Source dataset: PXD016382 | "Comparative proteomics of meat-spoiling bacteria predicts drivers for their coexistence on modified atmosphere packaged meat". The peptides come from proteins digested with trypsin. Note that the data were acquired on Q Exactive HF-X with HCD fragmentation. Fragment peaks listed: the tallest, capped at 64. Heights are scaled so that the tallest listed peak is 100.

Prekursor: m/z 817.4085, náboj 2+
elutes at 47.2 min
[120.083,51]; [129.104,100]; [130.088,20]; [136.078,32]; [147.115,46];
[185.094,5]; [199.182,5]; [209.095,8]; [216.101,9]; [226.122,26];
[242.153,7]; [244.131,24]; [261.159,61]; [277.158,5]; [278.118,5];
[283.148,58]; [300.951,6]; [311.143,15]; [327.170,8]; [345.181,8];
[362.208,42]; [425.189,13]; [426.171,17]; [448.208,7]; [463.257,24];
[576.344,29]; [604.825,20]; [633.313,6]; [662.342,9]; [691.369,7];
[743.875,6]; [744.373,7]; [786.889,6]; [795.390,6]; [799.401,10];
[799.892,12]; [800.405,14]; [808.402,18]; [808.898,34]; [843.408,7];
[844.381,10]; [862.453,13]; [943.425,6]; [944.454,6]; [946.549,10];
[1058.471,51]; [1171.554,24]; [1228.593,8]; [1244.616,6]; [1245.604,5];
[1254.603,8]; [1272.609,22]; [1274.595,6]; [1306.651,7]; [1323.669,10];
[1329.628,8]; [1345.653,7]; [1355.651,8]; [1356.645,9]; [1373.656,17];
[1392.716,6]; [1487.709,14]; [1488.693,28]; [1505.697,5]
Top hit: FYDFDRVDLTTNK (0.99)
PTMs: none | Elemental formula: C74H108N18O24 | Monoisotopic mass: 1632.7784 Da | Share of listed intensity explained: 77% | Backbone bonds with an ion: 11 of 12 | Neutral mass: 1632.802 Da
Annotation: y1 = 147.115 | y2 = 261.159 | y3 = 362.208 | y4 = 463.257 | y5 = 576.344 | y6 = 691.369 | y8 = 946.549 | y10²⁺ = 604.825 | y11 = 1323.669 | y11²⁺ = 662.342 | y12²⁺ = 743.875 | b2 = 311.143 | b3 = 426.171 | b6 = 844.381 | b8 = 1058.471 | b9 = 1171.554 | b10 = 1272.609 | b11 = 1373.656 | b12 = 1487.709 | y1-H2O = 129.104 | y1-NH3 = 130.088 | y2-NH3 = 244.131 | y3-NH3 = 345.181 | y11-NH3 = 1306.651 | b10-H2O = 1254.603 | b11-H2O = 1355.651 | a2 = 283.148 | a10 = 1244.616 | a11 = 1345.653 | precursor-H2O²⁺ = 808.402 | precursor-NH3²⁺ = 808.898 | internal TN = 216.101 | imm(F) = 120.083 | imm(Y) = 136.078 | y12²⁺ M+1 = 744.373 | b11-H2O M+1 = 1356.645